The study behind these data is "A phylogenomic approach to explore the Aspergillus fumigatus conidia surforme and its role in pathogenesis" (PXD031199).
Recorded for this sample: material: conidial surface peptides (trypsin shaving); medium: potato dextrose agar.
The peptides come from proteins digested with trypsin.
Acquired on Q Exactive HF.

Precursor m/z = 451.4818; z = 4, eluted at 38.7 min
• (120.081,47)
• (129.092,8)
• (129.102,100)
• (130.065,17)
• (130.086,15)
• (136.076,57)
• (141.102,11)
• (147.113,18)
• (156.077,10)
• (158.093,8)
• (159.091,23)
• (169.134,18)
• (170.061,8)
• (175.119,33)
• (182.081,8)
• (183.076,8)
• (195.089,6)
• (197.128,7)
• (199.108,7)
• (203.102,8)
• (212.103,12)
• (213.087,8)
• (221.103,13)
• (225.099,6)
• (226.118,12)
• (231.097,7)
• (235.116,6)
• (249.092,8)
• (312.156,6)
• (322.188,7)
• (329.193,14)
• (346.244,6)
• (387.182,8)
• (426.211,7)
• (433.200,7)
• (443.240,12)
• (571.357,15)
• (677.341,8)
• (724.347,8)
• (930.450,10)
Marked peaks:
147.11,y1+ +K
346.24,y3+ +AK
571.36,y5+ +PQ
930.45,y8+ +DDE
677.34,b5+
129.10,y1-H2O+
130.09,y1-NH3+
183.08,b2-NH3+
312.16,int PVD
443.24,int QKW
136.08,imm. Y
159.09,imm. W
Possible peptides:
  AQKWYPVDDEPQAKK [90%]
PTMs: none
Monoisotopic mass: 1801.8999 Da
Error: -1.0 ppm
Bonds covered: 5 of 14
Protein match: 60S ribosomal protein L6-B (ALT_8142, A0AAN4TDR9)
Precursor neutral mass: 1801.898 Da
Order taken from the database: A1-Y5, P6-V7, D8-E10, P11-Q12, A13-K14